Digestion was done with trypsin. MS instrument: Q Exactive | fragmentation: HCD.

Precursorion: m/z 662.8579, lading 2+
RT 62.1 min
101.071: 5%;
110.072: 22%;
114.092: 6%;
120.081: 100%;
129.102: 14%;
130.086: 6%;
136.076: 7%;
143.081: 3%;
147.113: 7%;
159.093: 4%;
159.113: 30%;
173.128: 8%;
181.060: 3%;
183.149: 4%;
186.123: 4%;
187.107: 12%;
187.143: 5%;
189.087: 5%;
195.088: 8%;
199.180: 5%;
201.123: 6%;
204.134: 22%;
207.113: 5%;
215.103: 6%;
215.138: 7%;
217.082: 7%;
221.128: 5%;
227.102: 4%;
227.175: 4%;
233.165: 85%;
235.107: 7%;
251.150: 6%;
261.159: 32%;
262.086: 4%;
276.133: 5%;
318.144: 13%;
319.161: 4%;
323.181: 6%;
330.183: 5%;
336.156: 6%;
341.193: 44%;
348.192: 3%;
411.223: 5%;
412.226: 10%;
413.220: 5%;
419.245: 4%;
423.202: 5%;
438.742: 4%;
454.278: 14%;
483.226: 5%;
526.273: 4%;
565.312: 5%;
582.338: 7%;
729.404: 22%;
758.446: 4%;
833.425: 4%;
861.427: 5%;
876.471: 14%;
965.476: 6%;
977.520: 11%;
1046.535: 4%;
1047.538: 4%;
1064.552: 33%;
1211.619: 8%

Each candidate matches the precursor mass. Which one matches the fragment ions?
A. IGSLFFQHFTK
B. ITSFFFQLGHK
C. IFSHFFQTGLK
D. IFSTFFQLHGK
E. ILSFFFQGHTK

It's D: IFSTFFQLHGK.

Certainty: 99%
Fragment matches:
101.071	imm Q
110.072	imm H
120.081	imm F
129.102	y1-H2O
130.086	y1-NH3
147.113	y1
186.123	y2-H2O
187.107	y2-NH3
189.087	int ST
195.088	int HG
204.134	y2
207.113	int FS-CO
233.165	a2
235.107	int FS
251.150	int LH
261.159	b2
276.133	int FQ
318.144	int FST-H2O
323.181	y3-H2O
330.183	b3-H2O
336.156	int FST
341.193	y3
348.192	b3
423.202	int FFQ
438.742	y7^2
454.278	y4
483.226	int FSTF
565.312	y5-NH3
582.338	y5
729.404	y6
876.471	y7
977.520	y8
1046.535	y9-H2O
1047.538	y9-H2O+i
1064.552	y9
1211.619	y10